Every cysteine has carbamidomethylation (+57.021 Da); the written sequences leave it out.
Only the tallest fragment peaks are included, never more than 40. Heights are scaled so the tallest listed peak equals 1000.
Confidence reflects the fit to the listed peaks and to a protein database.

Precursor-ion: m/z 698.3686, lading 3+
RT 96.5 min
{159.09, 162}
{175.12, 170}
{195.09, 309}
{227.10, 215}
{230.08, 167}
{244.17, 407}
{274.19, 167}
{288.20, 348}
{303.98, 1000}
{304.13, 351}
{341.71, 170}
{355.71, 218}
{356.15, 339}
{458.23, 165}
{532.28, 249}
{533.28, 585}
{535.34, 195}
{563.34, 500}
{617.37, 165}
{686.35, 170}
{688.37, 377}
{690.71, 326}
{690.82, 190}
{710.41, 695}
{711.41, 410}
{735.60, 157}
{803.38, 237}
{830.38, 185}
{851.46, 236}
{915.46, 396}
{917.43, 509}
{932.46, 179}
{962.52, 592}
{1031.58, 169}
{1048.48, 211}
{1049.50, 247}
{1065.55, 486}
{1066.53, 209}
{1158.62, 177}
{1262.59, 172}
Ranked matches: {"VRHGIFPEEIFTM[+15.9949]LYPK": "90%"}
Modified residues: oxidation on M13
Backbone bonds with an ion: 5 of 16
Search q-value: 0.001
Measured neutral mass: 2092.084 Da
Order not fixed by the main ion series: V1-I5, P7-E9, F11-Y15, P16-K17
Fragment ions: 710.41: b6, 533.28: b9++, 563.34: b5, 1065.55: b9, 244.17: y2, 915.46: y7, 356.15: int. PEE, 355.71: b6++, 535.34: a5, 458.23: y7++

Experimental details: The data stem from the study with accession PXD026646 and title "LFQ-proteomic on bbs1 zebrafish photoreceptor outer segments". Material from Danio rerio was analysed. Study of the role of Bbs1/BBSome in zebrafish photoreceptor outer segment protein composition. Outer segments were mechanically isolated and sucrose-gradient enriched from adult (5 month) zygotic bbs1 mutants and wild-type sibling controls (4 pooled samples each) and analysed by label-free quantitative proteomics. Conditions of this sample: material: photoreceptor outer segments (retina); genotype: bbs1 knockout; time: adult, 5 months; extract: sucrose gradient enriched outer segments. Proteins were digested with trypsin. Acquired on Q Exactive HF with HCD.